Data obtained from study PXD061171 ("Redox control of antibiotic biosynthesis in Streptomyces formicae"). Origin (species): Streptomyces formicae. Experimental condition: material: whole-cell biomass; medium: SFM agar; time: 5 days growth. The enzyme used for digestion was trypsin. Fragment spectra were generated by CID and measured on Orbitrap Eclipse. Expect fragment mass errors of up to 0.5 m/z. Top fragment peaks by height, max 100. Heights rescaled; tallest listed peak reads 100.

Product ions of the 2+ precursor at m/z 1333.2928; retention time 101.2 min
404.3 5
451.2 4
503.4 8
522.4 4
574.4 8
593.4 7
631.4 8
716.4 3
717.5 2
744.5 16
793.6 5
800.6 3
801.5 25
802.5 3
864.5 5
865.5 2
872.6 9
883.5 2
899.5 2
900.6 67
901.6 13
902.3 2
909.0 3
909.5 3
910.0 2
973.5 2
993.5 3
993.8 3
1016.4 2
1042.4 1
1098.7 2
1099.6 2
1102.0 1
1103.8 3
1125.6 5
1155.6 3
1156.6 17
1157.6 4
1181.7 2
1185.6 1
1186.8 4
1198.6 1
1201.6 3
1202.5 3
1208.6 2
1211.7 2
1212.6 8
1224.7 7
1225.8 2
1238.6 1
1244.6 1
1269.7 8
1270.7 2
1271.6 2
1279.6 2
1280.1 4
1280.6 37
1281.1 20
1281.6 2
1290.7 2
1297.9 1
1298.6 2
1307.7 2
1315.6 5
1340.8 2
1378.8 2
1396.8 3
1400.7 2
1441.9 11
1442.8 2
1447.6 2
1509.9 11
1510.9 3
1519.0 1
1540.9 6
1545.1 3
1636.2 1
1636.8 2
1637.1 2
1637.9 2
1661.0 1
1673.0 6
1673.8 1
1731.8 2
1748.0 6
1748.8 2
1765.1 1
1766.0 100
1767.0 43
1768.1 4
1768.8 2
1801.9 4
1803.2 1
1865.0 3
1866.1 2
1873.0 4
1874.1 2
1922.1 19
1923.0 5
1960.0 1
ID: [TMTpro]-VVAGIGVPQVTAIYEASLAAK[TMTpro] 99%
Molecular formula: C110[13C]14H207N25[15N]4O34
Error: -0.0 ppm
Organism: Streptomyces formicae
Neutral mass: 2664.571 Da
Residues whose order the peaks leave open: P8-Q9, T11-A12, S17-L18
Peaks accounted for:
451.2	y1
522.4	y2
593.4	y3
793.6	y5
864.5	y6
993.5	y7
1156.6	y8
1269.7	y9
1441.9	y11
1540.9	y12
1766.0	y14
1865.0	y15
1922.1	y16
404.3	b1
503.4	b2
574.4	b3
631.4	b4
744.5	b5
801.5	b6
900.6	b7
1125.6	b9
1224.7	b10
1396.8	b12
1509.9	b13
1673.0	b14
1801.9	b15
1873.0	b16
1748.0	y14-18
716.4	a5
872.6	a7
802.5	b6 13C
865.5	y6 13C
901.6	b7 13C
1157.6	y8 13C
1225.8	b10 13C
1270.7	y9 13C
1442.8	y11 13C
1510.9	b13 13C
1673.8	b14 13C
1748.8	y14-18 13C
1767.0	y14 13C
1866.1	y15 13C
1874.1	b16 13C
1923.0	y16 13C